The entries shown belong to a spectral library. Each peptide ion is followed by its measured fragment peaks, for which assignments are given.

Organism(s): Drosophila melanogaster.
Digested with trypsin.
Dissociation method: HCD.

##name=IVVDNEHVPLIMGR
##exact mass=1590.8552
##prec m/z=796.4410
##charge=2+
101.02 <34>
105.67 <33>
105.79 <31>
110.07 <120> (Imm-H)
112.09 <33> (Imm-R-NH3)
120.08 <72>
129.10 <172>
136.08 <143>
142.98 <35>
143.12 <59>
147.11 <49>
152.72 <40>
159.09 <48>
171.11 <46>
175.12 <128> (y1)
185.17 <309> (a2)
195.02 <32>
209.57 <716>
209.58 <336>
210.03 <60>
213.16 <345> (b2)
229.16 <113>
232.14 <54> (y2)
237.13 <42> (internal HV)
244.09 <38> (internal NE)
251.10 <56>
272.17 <121>
288.20 <50>
303.40 <274>
306.94 <42>
361.77 <32>
363.18 <129> (y3)
472.21 <33>
480.22 <45> (internal NEHV)
584.35 <91>
595.25 <76>
639.25 <36>
640.83 <41> (y11++)
649.30 <33>
653.31 <41> (b6-NH3)
686.41 <1000> (y6)
690.36 <37> (y12++)
694.32 <79>
735.37 <160>
743.38 <60>
745.39 <37>
769.39 <41>
779.41 <90> (a7)
785.47 <210> (y7)
787.93 <32> (prec-NH3++)
807.40 <162> (b7)
821.41 <39>
878.48 <42> (a8)
906.47 <192> (b8)
922.53 <226> (y8)
925.51 <37>
1009.50 <35>
1051.57 <49> (y9)
1060.60 <61>
1159.20 <40>
1165.62 <93> (y10)
1280.64 <123> (y11)
1359.72 <49>
1379.72 <91> (y12)
Match probability: 99%

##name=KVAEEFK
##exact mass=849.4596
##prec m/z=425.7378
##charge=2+
101.07 <73>
101.11 <41> (a1)
102.06 <57> (Imm-E)
104.05 <43>
110.07 <271>
112.09 <104>
115.09 <80>
116.07 <47>
120.08 <472> (Imm-F)
129.07 <63>
129.10 <1000> (y1-H2O)
130.09 <189> (y1-NH3)
131.08 <66>
136.08 <158>
143.12 <58>
147.11 <297> (y1)
157.13 <49>
158.09 <243>
159.08 <46>
169.10 <63>
171.11 <51>
175.12 <440>
177.10 <37>
183.15 <122>
195.09 <56>
201.09 <63>
209.14 <208>
210.03 <36>
210.08 <85>
211.04 <41>
211.05 <340>
211.06 <65>
211.07 <69>
211.08 <60>
211.09 <36>
211.14 <64> (b2-NH3)
212.02 <102>
215.14 <39>
223.11 <194>
237.14 <117>
251.10 <105>
276.17 <39> (y2-H2O)
288.20 <57>
294.18 <258> (y2)
303.40 <115>
312.13 <38>
327.21 <41>
330.13 <83> (internal AEE)
338.18 <202>
380.19 <38>
397.22 <46>
405.22 <41> (y3-H2O)
407.21 <57>
408.19 <42>
417.22 <43> (prec-NH3++)
423.23 <68> (y3)
513.28 <141>
552.27 <48> (y4)
613.37 <139>
614.33 <165>
623.31 <419> (y5)
692.34 <41>
722.37 <288> (y6)
761.40 <198>
Match probability: 99%

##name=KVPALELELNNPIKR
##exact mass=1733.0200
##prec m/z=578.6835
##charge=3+
101.11 <30> (a1)
102.06 <30> (Imm-E)
120.08 <49>
129.10 <1000>
141.10 <106> (internal PA-CO)
157.13 <18> (internal AL-CO)
158.09 <26> (y1-NH3)
169.10 <242> (internal PA)
169.13 <19> (internal VP-CO)
175.12 <141> (y1)
183.15 <114>
185.13 <22> (internal AL)
185.17 <78>
197.13 <30> (internal VP)
210.16 <50> (b2-H2O)
211.15 <23> (b2-NH3)
213.16 <20>
215.14 <21> (internal LE-CO)
228.14 <23> (internal LN)
228.17 <81> (b2)
243.13 <69> (internal LE)
257.18 <21> (y4++)
282.18 <101> (internal PAL)
303.21 <37> (y2)
303.40 <62>
314.17 <17> (internal ALE)
356.22 <19> (internal LEL)
365.22 <18>
383.23 <25>
393.22 <20>
411.23 <153> (internal PALE)
427.77 <21> (y7++)
496.31 <32>
502.96 <19> (y13+++)
503.30 <26> (y13+++ isotope)
513.35 <167> (y4)
524.31 <63> (internal PALEL)
548.83 <20> (y9++)
549.33 <21> (y9++ isotope)
604.35 <19> (y10-H2O++)
610.37 <21> (y5-NH3)
613.35 <24> (y10++)
627.40 <99> (y5)
638.39 <27> (b6)
653.35 <74> (internal PALELE)
669.89 <97> (y11++)
705.41 <37> (y12++)
724.41 <52> (y6-NH3)
741.44 <168> (y6)
745.43 <22> (y13-NH3++)
751.48 <19> (b7)
753.94 <279> (y13++)
766.44 <34>
837.50 <35> (y7-NH3)
852.54 <29>
854.52 <176> (y7)
880.50 <20>
966.54 <36> (y8-NH3)
983.57 <180> (y8)
1079.63 <17> (y9-NH3)
1096.65 <166> (y9)
1225.69 <98> (y10)
1338.77 <43> (y11)
1409.82 <21> (y12)
Match probability: 99%

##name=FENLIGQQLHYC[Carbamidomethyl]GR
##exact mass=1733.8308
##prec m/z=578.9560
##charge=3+
101.07 <75> (Imm-Q)
102.06 <79> (Imm-E)
103.05 <36>
110.07 <32> (Imm-H)
120.08 <1000> (Imm-F)
120.09 <30>
129.07 <77>
131.12 <40>
133.04 <98> (Imm-C(cam))
136.08 <55> (Imm-Y)
173.13 <132>
175.12 <125> (y1)
183.11 <39>
185.17 <49>
186.09 <53>
199.18 <145> (internal LI-CO)
200.10 <58>
200.14 <173> (internal NL-CO)
201.12 <353>
210.98 <228>
210.99 <64>
227.18 <142> (internal LI)
228.14 <126> (internal NL)
231.11 <43>
232.14 <44> (y2)
244.09 <39> (internal EN)
246.16 <81>
249.12 <385> (a2)
265.14 <50>
274.12 <36>
277.12 <239> (b2)
283.14 <35>
303.40 <78>
314.15 <65> (internal GQQ)
314.21 <262>
317.19 <117>
330.18 <34>
341.22 <46> (internal NLI)
357.18 <32> (internal ENL)
382.21 <56>
391.16 <176> (b3)
392.17 <112> (y3)
427.23 <29> (internal IGQQ)
427.29 <35>
446.24 <119>
476.25 <32> (a4)
504.25 <37> (b4)
529.28 <69>
555.24 <213> (y4)
559.77 <80> (y9++)
575.28 <111>
616.31 <83> (y10++)
692.30 <321> (y5)
704.32 <109>
805.38 <186> (y6)
819.35 <64>
912.40 <57>
913.41 <132>
933.44 <105> (y7)
1061.49 <29> (y8)
1073.44 <34>
1101.49 <30> (y9-NH3)
1118.52 <224> (y9)
1231.60 <50> (y10)
Match probability: 99%